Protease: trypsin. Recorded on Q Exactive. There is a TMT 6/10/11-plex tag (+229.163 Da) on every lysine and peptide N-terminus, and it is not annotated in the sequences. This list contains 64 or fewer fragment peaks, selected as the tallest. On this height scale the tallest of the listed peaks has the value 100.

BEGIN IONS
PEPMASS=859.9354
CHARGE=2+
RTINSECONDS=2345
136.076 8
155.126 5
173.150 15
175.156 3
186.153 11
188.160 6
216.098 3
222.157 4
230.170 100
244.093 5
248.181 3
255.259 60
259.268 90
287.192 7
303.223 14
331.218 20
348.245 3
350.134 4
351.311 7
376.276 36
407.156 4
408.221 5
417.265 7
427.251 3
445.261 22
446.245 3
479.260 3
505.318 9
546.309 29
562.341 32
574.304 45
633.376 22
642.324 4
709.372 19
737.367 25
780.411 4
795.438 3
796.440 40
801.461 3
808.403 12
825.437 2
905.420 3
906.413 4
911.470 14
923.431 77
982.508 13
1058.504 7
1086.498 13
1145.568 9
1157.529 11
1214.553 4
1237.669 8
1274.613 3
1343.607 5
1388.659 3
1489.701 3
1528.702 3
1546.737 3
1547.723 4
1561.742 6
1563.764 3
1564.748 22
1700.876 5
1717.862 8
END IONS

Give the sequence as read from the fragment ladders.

The neutral mass of the precursor (m/z 859.9354, 2+) is 1717.856 Da.

y ions read from the C-terminal end; the starting point is water plus a proton (19.018):
y1 376.276: +357.258 = K(+229.16)
y2 505.318: +129.042 = E
y3 562.341: +57.023 = G
y4 633.376: +71.035 = A
y5 796.440: +163.064 = Y
y6 911.470: +115.030 = D
y7 982.508: +71.038 = A
y8 1145.568: +163.060 = Y
y9 1274.613: +129.045 = E
y10 1388.659: +114.046 = N
Last y ion to whole peptide (MH+): 330.20 = T with the terminal +229.16

The b series is read from the N-terminus and starts from a proton (1.007):
b1 331.218: +330.211 = T with the terminal +229.16
b2 445.261: +114.043 = N
b3 574.304: +129.043 = E
b4 737.367: +163.063 = Y
b5 808.403: +71.036 = A
b6 923.431: +115.028 = D
b7 1086.498: +163.067 = Y
b8 1157.529: +71.031 = A
b9 1214.553: +57.024 = G
b10 1343.607: +129.054 = E
Remaining mass between the last b ion and MH+ - H2O: 357.25 = K(+229.16)

The matching peptide is TNEYADYAGEK; 1717.856 Da is its calculated mass.

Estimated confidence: 0.99
Labelled peaks: y1 = 376.28, y2 = 505.32, y3 = 562.34, y4 = 633.38, y5 = 796.44, y6 = 911.47, y7 = 982.51, y8 = 1145.57, y9 = 1274.61, y10 = 1388.66, b1 = 331.22, b2 = 445.26, b3 = 574.30, b4 = 737.37, b5 = 808.40, b6 = 923.43, b7 = 1086.50, b8 = 1157.53, b9 = 1214.55, b10 = 1343.61, b2-H2O = 427.25, b6-H2O = 905.42, b6-NH3 = 906.41, a1 = 303.22, a2 = 417.27, a3 = 546.31, a4 = 709.37, a5 = 780.41, a7 = 1058.50, NE-CO internal = 216.10, NE internal = 244.09, YAD internal = 350.13, NEY internal = 407.16, imm(Y) = 136.08, whole tag = 230.17